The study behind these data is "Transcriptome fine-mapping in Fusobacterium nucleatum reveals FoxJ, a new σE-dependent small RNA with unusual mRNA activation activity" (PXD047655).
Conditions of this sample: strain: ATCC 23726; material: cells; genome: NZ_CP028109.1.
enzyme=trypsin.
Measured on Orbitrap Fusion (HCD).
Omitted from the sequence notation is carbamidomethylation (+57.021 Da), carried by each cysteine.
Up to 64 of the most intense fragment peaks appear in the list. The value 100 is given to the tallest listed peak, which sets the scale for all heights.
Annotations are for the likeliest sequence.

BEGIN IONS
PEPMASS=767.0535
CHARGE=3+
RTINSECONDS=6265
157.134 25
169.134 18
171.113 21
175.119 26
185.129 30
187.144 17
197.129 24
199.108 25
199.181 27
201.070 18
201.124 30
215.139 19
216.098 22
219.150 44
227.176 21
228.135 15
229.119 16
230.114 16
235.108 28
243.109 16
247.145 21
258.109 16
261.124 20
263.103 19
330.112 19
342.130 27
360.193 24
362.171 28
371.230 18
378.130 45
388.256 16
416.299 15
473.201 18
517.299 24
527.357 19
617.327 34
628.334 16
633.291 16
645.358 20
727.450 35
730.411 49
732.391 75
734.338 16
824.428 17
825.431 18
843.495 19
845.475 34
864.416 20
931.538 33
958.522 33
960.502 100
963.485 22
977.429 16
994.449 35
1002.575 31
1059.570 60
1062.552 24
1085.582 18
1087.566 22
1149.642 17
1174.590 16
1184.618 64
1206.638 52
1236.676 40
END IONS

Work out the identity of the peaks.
[(388.256, "y3 +QIK"), (517.299, "y4 +E"), (645.358, "y5 +Q"), (732.391, "y6 +S"), (845.475, "y7 +L"), (960.502, "y8 +D"), (1059.570, "y9 +V"), (1206.638, "y10 +F"), (185.129, "b2 +LA"), (994.449, "b9"), (371.230, "y3-NH3"), (628.334, "y5-NH3"), (633.291, "b6-H2O"), (734.338, "b7-H2O"), (977.429, "b9-NH3"), (157.134, "a2"), (362.171, "internal-FVD"), (473.201, "internal-SQEQ")]

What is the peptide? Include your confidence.
LATDSYTNQVFVDLSQEQIK
Est. probability: 0.99
Apparently also in the isolation window: MSEPEDIIAEIER (2+), giving y1 175.119, y5 617.327, y6 730.411, y7 843.495, y8 958.522, y9 1087.566, y10 1184.618